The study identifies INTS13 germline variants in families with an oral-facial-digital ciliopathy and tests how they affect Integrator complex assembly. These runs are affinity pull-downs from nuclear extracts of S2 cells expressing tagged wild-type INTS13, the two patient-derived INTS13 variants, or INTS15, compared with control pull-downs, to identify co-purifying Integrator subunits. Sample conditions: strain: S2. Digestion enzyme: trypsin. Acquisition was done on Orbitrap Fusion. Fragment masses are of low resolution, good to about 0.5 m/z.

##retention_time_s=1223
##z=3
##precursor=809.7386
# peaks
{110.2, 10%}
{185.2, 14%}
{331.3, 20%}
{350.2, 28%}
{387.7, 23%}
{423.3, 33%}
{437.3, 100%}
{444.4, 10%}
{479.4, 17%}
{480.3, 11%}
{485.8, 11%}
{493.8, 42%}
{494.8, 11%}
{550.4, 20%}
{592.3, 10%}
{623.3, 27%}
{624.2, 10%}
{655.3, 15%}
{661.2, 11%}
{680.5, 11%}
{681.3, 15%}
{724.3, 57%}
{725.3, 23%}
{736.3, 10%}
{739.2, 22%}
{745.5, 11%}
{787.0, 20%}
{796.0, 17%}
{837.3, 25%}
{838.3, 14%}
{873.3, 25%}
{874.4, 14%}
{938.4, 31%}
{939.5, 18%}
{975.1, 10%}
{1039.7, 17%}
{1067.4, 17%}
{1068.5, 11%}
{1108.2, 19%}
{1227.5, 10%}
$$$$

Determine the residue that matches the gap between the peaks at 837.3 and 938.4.
Delta = 101.1; match: threonine (T) (residue mass 101.0).

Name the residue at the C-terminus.
R, arginine.

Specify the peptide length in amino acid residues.
Number of residues: 21.

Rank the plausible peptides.
* VLHEAEGHIITC[Carbamidomethyl]ETITGEVYR (prob. 0.99)

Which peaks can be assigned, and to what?
437.3	y3
724.3	y6
493.8	b9^2
938.4	y8
350.2	b3
623.3	y5
873.3	b8
837.3	y7
725.3	y6 M+1
739.2	y19^3
787.0	b14-18^2
550.4	b10^2 or b5
1108.2	y19^2
1039.7	y18^2
479.4	b4
1067.4	y9
796.0	b14^2
681.3	b12^2
874.4	b8 M+1
838.3	y7 M+1
185.2	a2
661.2	b6-18
745.5	b13^2
1068.5	y9 M+1
624.2	y5 M+1
110.2	immonium H
975.1	y17^2
736.3	b7
1227.5	y10

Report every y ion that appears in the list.
y3, y5, y6, y7, y8, y9, y10, y17, y18 and y19.

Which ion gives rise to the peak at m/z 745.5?
The peak at m/z 745.5 is the ion b13^2, which here means the first 13 residues (VLHEAEGHIITCE), charge 2+.

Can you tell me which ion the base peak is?
The ion observed at m/z 437.3 is y3. It represents the last 3 residues (VYR), charge 1+.